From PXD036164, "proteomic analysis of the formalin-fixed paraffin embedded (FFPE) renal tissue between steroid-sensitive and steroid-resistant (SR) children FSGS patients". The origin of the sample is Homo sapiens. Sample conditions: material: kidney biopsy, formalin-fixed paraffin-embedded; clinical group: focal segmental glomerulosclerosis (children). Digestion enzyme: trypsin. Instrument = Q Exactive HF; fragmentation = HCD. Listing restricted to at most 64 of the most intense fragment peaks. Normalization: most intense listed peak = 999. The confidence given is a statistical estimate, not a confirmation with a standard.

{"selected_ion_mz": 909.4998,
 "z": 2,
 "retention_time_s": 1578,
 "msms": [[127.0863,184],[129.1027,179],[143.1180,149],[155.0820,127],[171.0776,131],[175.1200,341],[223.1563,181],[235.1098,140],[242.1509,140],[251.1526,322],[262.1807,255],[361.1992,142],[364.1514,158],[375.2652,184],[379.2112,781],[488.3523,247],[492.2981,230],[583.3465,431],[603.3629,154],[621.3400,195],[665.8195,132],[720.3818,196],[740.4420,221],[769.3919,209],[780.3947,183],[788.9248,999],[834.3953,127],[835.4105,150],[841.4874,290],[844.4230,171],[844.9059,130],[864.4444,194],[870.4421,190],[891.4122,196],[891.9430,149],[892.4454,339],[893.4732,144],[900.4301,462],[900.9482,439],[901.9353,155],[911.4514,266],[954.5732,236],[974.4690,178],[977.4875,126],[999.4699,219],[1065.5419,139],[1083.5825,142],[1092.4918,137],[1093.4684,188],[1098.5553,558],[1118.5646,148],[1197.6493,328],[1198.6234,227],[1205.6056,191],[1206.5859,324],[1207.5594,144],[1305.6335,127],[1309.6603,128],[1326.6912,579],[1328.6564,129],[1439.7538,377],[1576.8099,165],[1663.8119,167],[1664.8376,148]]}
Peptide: no confident match
Observed mass: 1816.985 Da